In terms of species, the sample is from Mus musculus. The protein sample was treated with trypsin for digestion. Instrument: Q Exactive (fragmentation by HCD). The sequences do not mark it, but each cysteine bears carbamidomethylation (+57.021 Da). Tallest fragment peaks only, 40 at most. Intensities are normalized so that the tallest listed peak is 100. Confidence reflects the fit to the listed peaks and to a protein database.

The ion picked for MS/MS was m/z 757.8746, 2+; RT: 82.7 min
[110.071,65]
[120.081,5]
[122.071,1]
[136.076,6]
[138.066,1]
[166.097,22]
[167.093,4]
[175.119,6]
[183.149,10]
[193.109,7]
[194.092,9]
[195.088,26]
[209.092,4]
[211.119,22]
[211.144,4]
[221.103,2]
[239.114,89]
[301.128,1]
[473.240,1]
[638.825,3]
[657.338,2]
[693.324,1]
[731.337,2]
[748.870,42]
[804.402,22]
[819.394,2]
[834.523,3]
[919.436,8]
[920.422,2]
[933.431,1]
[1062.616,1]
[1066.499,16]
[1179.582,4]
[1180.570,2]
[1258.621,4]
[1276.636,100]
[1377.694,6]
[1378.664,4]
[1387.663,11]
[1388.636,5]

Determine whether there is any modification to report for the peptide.
No.

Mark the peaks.
y1 +R	175.119
y5	657.338
y6 +F	804.402
y7 +D	919.436
y8 +F	1066.499
y9 +I	1179.582
y10 +P	1276.636
y10(2+)	638.825
y11 +T	1377.694
b2 +HT	239.114
y10-H2O	1258.621
b2-H2O	221.103
a2	211.119
p-H2O(2+)	748.870
int. PI-CO	183.149
int. PI	211.144
int. PIFD	473.240
imm. H	110.071
imm. F	120.081

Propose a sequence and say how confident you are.
HTPIFDFSTFFR, 0.99

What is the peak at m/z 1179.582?
m/z 1179.582 represents y9, namely the last 9 residues (IFDFSTFFR), charge 1+.

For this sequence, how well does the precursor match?
Error in ppm: -0.5 (calculated m/z 757.8750).

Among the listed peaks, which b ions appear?
b2.

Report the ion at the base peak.
You are looking at y10 at m/z 1276.636, which corresponds to the last 10 residues (PIFDFSTFFR), charge 1+.